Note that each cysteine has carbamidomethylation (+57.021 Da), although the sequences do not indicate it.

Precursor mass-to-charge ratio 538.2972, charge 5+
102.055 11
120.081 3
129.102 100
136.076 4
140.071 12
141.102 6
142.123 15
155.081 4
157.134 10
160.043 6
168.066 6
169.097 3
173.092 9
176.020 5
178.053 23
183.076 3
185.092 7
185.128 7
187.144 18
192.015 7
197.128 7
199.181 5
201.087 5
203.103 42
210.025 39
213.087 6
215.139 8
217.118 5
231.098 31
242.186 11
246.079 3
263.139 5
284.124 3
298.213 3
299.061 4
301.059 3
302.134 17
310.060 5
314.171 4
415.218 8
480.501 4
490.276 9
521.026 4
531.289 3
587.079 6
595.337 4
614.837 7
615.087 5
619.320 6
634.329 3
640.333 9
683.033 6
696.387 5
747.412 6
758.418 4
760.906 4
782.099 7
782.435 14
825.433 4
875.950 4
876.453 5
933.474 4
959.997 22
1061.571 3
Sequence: ITEALIKPATEETTKKADKEARPF (confident, 99%)
Elemental formula: C119H199N31O39
Precursor error: -1.7 ppm
Intensity explained: 33%
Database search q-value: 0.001
Source protein: Ig-like domain-containing protein (A0A1I8I158)
Protein positions: 186-209
Taxon: Macrostomum lignano
Neutral mass: 2686.450 Da
Residues the ladder does not order: I1-T2, P8-A9, A17-D18, A21-R22, P23-F24
Peak labels: 102.06: Imm-E; 120.08: Imm-F; 187.14: a2; 197.13: b2-H2O; 215.14: b2; 263.14: y2; 284.12: internal-TEA-H2O; 298.21: internal-ALI; 302.13: internal-TEA; 314.17: internal-EAL; 415.22: b4; 490.28: y4; 531.29: y9^2; 595.34: y10^2; 619.32: y5; 640.33: y17^3; 683.03: y18^3; 696.39: y12^2; 747.41: y6; 758.42: y20^3; 760.91: y13^2; 782.10: y21^3; 782.44: y21^3+i; 825.43: y14^2; 875.95: y15^2; 876.45: y15^2+i; 933.47: y8; 960.00: y17^2; 1061.57: y9

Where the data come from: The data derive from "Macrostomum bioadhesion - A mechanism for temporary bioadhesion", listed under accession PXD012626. The origin of the sample is Macrostomum lignano. Conditions of this sample: strain: DV1; material: adhesive footprints. Proteins were cut into peptides with chymotrypsin. MS instrument: Q Exactive | fragmentation: HCD.